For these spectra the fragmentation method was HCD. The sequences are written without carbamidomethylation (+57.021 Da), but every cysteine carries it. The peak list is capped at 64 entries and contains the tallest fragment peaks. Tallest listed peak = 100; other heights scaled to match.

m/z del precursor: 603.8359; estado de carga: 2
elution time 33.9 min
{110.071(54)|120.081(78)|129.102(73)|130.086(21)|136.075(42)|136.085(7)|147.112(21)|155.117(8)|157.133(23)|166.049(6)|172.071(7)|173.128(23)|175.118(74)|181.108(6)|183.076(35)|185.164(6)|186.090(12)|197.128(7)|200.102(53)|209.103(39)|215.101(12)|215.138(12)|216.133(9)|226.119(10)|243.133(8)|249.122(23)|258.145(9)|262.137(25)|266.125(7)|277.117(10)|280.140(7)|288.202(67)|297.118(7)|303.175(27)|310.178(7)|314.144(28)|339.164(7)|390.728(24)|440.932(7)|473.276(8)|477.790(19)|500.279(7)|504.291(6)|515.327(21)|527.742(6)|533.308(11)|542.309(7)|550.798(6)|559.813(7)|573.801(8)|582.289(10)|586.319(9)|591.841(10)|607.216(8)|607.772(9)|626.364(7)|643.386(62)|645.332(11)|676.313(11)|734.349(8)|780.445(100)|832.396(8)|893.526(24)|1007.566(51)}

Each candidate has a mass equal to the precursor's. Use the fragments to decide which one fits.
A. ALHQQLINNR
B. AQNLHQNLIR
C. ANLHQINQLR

B, i.e. AQNLHQNLIR. Matches among the b and y ions: 1 for A, 11 for B and 4 for C.

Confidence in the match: very strong
Peak assignments: 110.07 [immonium H] | 175.12 [y1] | 183.08 [b2-NH3] | 200.10 [b2] | 266.13 [internal-HQ] | 288.20 [y2] | 297.12 [b3-NH3] | 314.14 [b3] | 390.73 [y6++] | 504.29 [y8++] | 515.33 [y4] | 626.36 [y5-NH3] | 643.39 [y5] | 780.45 [y6] | 893.53 [y7] | 1007.57 [y8]